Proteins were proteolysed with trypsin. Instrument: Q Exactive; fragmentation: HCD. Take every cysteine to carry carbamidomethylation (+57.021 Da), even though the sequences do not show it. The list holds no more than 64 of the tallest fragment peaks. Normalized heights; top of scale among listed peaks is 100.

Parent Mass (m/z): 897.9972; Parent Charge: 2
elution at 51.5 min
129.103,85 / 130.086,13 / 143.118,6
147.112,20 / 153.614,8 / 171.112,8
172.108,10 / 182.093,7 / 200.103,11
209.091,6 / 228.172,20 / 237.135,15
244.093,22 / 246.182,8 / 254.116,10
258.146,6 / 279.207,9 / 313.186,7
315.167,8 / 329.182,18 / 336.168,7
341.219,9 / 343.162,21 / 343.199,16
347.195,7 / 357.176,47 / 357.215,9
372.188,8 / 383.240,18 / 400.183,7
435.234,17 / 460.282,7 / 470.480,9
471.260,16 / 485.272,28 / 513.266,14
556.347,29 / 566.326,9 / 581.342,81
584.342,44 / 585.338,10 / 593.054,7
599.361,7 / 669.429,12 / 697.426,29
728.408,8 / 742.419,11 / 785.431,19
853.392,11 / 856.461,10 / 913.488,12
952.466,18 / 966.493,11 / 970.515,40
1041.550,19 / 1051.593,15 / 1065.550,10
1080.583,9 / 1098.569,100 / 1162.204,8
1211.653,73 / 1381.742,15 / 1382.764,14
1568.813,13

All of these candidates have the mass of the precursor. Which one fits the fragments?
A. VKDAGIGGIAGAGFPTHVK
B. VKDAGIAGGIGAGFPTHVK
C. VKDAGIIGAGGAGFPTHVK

(C)
Ion types: b and y; matched: 14 for A, 14 for B and 18 for C.

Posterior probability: 0.99
Marked peaks:
1098.569 → y12
129.103 → y1-H2O
581.342 → y5
1211.653 → y13
357.176 → internal DAGI
584.342 → b6
970.515 → y10
556.347 → a6
697.426 → b7
244.093 → internal DAG
228.172 → b2
147.112 → y1
1041.550 → y11
785.431 → y7
383.240 → y3
435.234 → internal PTHV
343.199 → b3
471.260 → b5
1381.742 → y15
237.135 → internal HV
130.086 → y1-NH3
669.429 → a7
913.488 → y9
856.461 → y8
566.326 → b6-H2O
341.219 → internal GIIG
728.408 → y6
246.182 → y2
372.188 → internal KDAG
315.167 → internal KDA
171.112 → internal GI
336.168 → internal PTH
143.118 → internal GI-CO